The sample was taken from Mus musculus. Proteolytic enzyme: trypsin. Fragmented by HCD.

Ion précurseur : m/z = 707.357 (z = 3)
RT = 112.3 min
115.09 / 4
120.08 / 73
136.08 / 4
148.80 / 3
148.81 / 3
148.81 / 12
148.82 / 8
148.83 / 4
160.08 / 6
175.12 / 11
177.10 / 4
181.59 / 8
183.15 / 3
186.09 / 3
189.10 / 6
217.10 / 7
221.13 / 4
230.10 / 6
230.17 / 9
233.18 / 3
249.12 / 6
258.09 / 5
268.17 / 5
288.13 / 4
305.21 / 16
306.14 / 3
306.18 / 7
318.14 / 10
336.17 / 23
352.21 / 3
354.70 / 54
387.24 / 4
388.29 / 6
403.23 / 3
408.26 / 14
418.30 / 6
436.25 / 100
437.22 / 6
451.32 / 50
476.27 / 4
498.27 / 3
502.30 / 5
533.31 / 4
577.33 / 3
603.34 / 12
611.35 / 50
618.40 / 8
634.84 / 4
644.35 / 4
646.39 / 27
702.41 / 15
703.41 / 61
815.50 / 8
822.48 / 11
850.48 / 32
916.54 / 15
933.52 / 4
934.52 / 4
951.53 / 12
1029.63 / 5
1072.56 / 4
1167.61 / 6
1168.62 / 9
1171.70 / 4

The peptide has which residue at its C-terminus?
Lysine, symbol K.

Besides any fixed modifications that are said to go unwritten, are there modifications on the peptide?
Yes, list a TMTpro tag on the N-terminus, phosphorylation on S8, carbamidomethylation on C11 and a TMTpro tag on K12.

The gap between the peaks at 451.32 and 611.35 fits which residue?
The observed gap, 160.03, agrees with the residue mass of cysteine (C) with carbamidomethylation, 160.03.

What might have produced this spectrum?
[TMTpro]-MPLGFTFS[Phospho]FPC[Carbamidomethyl]K[TMTpro]
Estimated confidence: confident
Other possibilities: -

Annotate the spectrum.
| m/z | ion |
|---|---|
| 436.25 | b1 |
| 120.08 | immonium F |
| 703.41 | b4 |
| 354.70 | y3²⁺ |
| 451.32 | y1 |
| 611.35 | y2 |
| 850.48 | b5 |
| 646.39 | b3 |
| 305.21 | whole tag |
| 408.26 | a1 |
| 951.53 | b6 |
| 822.48 | a5 |
| 618.40 | a3 |
| 306.18 | y2²⁺ |
| 230.10 | int(PC[Carbamidomethyl]-CO) |
| 249.12 | int(FT) |
| 1167.61 | b8-H3PO4 |
| 258.09 | int(PC[Carbamidomethyl]) |
| 268.17 | int(PLG) |
| 221.13 | int(FT-CO) |
| 934.52 | b6-H2O M+1 |
| 933.52 | b6-H2O |
| 288.13 | int(GFT-H2O) |
| 533.31 | b2 |
| 306.14 | int(GFT) |

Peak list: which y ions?
y1, y2 and y3.